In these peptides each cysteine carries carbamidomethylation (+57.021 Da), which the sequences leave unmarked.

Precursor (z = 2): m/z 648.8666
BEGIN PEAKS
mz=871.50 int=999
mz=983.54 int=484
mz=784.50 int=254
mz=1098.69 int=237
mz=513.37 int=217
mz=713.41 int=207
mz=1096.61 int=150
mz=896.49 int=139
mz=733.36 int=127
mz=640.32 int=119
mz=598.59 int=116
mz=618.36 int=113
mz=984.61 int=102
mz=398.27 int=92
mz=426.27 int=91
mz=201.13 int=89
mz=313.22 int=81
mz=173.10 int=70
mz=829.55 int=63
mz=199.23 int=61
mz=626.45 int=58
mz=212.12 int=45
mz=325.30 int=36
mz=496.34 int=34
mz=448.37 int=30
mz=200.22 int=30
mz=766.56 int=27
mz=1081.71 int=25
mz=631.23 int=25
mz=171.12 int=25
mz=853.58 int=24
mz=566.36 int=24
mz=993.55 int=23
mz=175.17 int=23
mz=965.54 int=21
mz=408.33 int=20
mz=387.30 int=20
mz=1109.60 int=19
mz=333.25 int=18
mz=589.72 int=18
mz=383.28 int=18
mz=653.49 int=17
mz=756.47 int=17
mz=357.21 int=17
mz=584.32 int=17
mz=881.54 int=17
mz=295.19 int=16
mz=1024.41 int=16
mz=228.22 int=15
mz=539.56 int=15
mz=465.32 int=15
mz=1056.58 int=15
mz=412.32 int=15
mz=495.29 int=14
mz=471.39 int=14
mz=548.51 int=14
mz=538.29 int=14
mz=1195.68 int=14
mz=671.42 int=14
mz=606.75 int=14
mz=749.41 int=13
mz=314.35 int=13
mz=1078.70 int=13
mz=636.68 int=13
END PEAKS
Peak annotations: 175.17 -> y1; 626.45 -> y5; 713.41 -> y6; 871.50 -> y8; 984.61 -> y9; 1098.69 -> y10; 598.59 -> y11++; 199.23 -> b2; 313.22 -> b3; 426.27 -> b4; 584.32 -> b6; 671.42 -> b7; 881.54 -> b9; 1081.71 -> y10-NH3; 566.36 -> b6-H2O; 171.12 -> a2; 398.27 -> a4 or y3-H2O; 513.37 -> y4 or b5; 784.50 -> y7 or b8
Call: TPNISASIPQLR
Match confidence: 99%
Other candidates: -
Monoisotopic mass: 1295.7197 Da; Precursor error: -0.8 ppm; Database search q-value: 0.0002; Neutral mass: 1295.719 Da

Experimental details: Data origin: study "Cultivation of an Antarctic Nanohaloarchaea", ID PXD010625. Sample details: run type: fraction series; organism: Candidatus Nanohaloarchaeum antarcticus with Halorubrum lacusprofundi (enrichment co-culture); material: cells (whole cell protein extract); extract: SDS-PAGE gel slice, in-gel trypsin digest; fraction: gel slice 95-175 kDa. enzyme=trypsin. Recorded on Orbitrap Fusion Lumos. MS2 resolution: low (0.5 m/z tolerance).